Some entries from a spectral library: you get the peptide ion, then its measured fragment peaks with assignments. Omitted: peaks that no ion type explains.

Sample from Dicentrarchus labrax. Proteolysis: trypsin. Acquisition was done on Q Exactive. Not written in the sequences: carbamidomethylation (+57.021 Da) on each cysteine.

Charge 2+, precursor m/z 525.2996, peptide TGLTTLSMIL
74.0609[0.011] [a1]
86.0972[1.000] [imm. L/I]
104.0535[0.142] [imm. M]
132.1022[0.257] [y1]
159.0768[0.013] [b2]
191.0854[0.013] [internal-SM-CO]
215.1394[0.018] [internal-LT]
217.1373[0.025] [internal-MI-CO]
219.0802[0.031] [internal-SM]
245.1319[0.014] [internal-MI]
245.1863[0.081] [y2]
254.1495[0.016] [b3-H2O]
272.1605[0.026] [b3]
332.1640[0.013] [internal-LSM]
355.1982[0.028] [b4-H2O]
373.2083[0.023] [b4]
456.2472[0.019] [b5-H2O]
474.2570[0.010] [b5]
569.3310[0.021] [b6-H2O]
587.3419[0.012] [b6]
656.3626[0.028] [b7-H2O]
787.4041[0.012] [b8-H2O]
Estimated confidence: very strong

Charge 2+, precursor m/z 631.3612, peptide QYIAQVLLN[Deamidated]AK
101.0715[1.000] [a1]
129.1025[0.727] [y1-H2O]
130.0865[0.477] [y1-NH3]
136.0758[0.284] [imm. Y]
147.1129[0.652] [y1]
200.1394[0.744] [y2-H2O]
201.1236[0.097] [y2-NH3]
218.1501[0.677] [y2]
264.1345[0.486] [a2]
274.1188[0.298] [b2-H2O]
292.1293[0.259] [b2]
299.1718[0.204] [internal-AQV]
313.1867[0.132] [internal-IAQ]
333.1770[0.562] [y3]
387.2033[0.128] [b3-H2O]
388.1841[0.281] [b3-NH3]
405.2122[0.128] [b3]
412.2552[0.139] [internal-IAQV]
446.2614[0.233] [y4]
459.2224[0.113] [b4-NH3]
559.3460[0.247] [y5]
586.2996[0.161] [b5-H2O]
622.3562[0.125] [precursor-H2O^2+]
658.4130[0.210] [y6]
685.3699[0.293] [b6-H2O]
798.4495[0.113] [b7-H2O]
857.5084[0.302] [y8]
970.5942[0.179] [y9]
Estimated confidence: very strong